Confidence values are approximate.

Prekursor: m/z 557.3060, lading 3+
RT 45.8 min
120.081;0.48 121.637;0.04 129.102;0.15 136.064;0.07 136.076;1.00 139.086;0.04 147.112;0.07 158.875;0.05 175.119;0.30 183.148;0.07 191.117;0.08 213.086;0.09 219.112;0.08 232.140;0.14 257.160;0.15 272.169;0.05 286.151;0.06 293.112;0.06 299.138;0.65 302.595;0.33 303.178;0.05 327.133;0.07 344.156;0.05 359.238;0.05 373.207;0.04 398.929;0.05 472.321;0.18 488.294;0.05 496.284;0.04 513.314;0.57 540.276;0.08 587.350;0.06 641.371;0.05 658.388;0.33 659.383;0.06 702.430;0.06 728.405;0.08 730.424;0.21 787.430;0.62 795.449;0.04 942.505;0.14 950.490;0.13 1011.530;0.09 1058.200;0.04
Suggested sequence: FALRIEPDSQPIQR
Estimated confidence: 99%
Mods: none; Calculated monoisotopic mass: 1668.8948 Da; Matched intensity: 35%; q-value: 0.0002; Source protein: Uncharacterized protein (ASPBRDRAFT_147034, A0A1L9UST2); Protein's organism: Aspergillus brasiliensis; Neutral mass: 1668.896 Da; Order not shown by the fragments: F1-A2, L3-R4, I5-E6, P7-D8, P11-I12
Fragment assignments:
ion	m/z
Imm-F	120.081
y1	175.119
a2	191.117
b2	219.112
y4^2	257.160
y2-NH3	286.151
y2	303.178
b4	488.294
y4-NH3	496.284
y4	513.314
y5	641.371
a6	702.430
y6	728.405
b6	730.424
b8	942.505
b9-H2O	1011.530
Probably mixed in: YYEADLALR, 2+, precursor 557.28. Ions: b2 327.133, y3 359.238, y4 472.321, y5 587.350, y6 658.388, y7 787.430, y8 950.490

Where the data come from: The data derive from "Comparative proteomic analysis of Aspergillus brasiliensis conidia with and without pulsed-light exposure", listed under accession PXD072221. This one is from Aspergillus brasiliensis CBS 101740. Conditions of this sample: strain: CBS 101740; material: conidia; treatment: untreated control; dose: 0 J/cm2. Protease: trypsin. Instrument | Q Exactive HF.